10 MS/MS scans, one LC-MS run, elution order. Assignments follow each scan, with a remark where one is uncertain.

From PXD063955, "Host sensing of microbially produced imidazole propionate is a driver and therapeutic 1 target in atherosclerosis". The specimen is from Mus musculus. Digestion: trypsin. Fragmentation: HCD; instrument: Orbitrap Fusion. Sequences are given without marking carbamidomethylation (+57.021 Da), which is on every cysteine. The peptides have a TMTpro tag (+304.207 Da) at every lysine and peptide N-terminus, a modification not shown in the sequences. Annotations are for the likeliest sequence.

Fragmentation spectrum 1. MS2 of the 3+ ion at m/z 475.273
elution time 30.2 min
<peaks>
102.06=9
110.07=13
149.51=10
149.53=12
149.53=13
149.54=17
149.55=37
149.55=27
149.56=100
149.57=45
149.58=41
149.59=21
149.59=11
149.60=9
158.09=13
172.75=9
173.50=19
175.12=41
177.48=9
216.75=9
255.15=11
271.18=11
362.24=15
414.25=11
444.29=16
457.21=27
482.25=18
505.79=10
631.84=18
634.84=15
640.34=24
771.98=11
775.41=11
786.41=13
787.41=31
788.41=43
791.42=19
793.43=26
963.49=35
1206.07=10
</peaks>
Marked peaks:
m/z 175.12: y1 +R
m/z 414.25: y4 +AAP
m/z 640.34: y6 +PE
m/z 963.49: y9 +PPE
m/z 482.25: y9++
m/z 505.79: b6++
m/z 158.09: y1-NH3
m/z 255.15: y2-NH3
m/z 271.18: b2-NH3++
m/z 102.06: E immonium
Sequence: RPPEPEAAPR
Confidence: 60%
Next best: other 40%

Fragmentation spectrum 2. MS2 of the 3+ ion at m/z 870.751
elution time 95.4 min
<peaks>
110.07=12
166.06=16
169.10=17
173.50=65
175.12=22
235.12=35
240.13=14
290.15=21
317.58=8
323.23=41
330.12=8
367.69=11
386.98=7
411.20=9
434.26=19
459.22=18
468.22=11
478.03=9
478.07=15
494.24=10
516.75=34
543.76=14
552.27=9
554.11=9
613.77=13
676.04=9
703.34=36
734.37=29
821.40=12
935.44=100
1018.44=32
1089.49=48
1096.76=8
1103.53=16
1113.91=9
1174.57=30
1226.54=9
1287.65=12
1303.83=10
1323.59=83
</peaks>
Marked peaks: none made
Sequence: unassigned

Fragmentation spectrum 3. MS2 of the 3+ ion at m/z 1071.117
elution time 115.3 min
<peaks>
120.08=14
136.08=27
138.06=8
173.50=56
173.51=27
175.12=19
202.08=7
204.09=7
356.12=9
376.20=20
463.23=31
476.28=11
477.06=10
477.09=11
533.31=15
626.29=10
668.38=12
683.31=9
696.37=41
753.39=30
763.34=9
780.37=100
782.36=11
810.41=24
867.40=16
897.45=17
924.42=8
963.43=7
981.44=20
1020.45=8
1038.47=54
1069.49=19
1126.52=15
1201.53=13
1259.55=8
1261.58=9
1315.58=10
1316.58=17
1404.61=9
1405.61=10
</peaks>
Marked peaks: none made
Sequence: no peptide assigned

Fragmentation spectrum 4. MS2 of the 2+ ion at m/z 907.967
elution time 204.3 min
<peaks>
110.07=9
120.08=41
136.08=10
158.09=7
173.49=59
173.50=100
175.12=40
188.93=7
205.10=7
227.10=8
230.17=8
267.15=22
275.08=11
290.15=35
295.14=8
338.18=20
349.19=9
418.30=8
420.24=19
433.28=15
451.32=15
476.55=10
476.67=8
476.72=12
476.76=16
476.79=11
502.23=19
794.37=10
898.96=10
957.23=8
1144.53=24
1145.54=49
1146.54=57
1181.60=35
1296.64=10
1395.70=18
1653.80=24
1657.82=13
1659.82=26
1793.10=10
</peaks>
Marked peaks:
m/z 175.12: y1 +R
m/z 1181.60: y10
m/z 1296.64: y11 +D
m/z 1395.70: y12 +V
m/z 420.24: b1 +D
m/z 794.37: b4 +VDC
m/z 158.09: y1-NH3
m/z 898.96: p-H2O++
m/z 120.08: F immonium
Sequence: DVDCVLTTGEVFR
Confidence: 85%
Next best: other 15%
Chemical formula: C72[13C]7H128N18[15N]2O26S | Organism: Mus musculus

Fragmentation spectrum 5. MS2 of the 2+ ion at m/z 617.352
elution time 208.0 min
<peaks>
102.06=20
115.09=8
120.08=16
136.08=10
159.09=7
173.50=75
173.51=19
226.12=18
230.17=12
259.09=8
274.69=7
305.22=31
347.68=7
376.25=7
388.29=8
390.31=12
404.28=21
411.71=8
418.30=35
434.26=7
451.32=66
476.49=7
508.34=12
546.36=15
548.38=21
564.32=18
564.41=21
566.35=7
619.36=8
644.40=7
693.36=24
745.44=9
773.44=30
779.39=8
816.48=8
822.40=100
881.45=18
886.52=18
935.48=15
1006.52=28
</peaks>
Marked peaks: none made
Sequence: unidentified

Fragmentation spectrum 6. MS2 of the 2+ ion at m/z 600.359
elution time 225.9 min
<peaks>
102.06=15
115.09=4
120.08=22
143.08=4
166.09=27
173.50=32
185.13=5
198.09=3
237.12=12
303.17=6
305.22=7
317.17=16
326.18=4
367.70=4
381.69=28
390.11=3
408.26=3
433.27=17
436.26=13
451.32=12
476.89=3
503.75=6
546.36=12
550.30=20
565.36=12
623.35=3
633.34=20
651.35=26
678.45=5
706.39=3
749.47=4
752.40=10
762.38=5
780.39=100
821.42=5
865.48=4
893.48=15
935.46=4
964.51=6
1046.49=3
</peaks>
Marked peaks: none made
Sequence: not identified

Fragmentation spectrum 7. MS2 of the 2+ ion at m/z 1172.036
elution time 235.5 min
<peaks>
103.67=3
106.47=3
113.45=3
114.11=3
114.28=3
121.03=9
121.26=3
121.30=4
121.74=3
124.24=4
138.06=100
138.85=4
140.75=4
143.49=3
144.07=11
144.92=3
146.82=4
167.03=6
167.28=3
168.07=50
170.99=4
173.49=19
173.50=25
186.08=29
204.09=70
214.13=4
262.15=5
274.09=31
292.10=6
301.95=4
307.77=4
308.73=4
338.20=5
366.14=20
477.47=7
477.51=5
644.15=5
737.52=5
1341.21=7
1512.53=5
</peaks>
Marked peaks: none made
Sequence: no confident match

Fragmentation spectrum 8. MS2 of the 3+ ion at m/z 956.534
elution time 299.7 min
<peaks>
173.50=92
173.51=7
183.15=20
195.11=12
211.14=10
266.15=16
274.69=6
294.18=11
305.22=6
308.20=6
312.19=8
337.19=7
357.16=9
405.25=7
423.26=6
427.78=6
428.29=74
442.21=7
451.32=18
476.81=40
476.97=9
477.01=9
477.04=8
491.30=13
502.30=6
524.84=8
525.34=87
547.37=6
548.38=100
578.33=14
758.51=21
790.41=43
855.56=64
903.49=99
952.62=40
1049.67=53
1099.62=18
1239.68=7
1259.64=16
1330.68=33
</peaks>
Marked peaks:
m/z 451.32: y1 +K
m/z 548.38: y2 +P
m/z 274.69: y2++
m/z 491.30: b1 +W
m/z 578.33: b2 +S
m/z 790.41: b4 +PD
m/z 903.49: b5 +I
m/z 294.18: internal PPV
m/z 442.21: internal IPAC
m/z 305.22: intact tag
Sequence: WSPDIPACARITCPPPPVPK
Confidence: 70%
Next best: other 30%

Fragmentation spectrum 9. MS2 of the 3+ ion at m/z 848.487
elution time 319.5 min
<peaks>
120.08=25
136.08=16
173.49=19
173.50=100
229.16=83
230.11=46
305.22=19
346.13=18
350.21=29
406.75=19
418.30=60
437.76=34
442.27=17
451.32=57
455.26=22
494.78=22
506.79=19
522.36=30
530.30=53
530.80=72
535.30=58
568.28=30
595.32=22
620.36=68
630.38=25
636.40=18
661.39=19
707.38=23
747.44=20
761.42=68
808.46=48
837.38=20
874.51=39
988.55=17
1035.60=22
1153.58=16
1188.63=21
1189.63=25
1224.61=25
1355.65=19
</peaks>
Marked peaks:
m/z 451.32: y1 +K
m/z 522.36: y2 +A
m/z 442.27: y5++ +VFD
m/z 506.79: y6++ +E
m/z 620.36: y3-NH3
m/z 120.08: F immonium
m/z 305.22: intact tag
Sequence: EIQWKTHEVFDAK
Confidence: 45%
Next best: IWDPIHRVALAEACRK 5%; other 50%

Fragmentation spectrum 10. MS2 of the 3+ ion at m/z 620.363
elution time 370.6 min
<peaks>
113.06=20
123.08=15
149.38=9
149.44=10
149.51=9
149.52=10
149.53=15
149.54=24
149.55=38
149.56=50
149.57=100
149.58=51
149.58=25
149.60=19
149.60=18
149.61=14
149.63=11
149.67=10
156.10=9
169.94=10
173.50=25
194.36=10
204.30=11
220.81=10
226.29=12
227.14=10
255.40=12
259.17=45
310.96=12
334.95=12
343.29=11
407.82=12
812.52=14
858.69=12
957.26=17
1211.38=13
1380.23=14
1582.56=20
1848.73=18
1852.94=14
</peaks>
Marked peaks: none made
Sequence: unassigned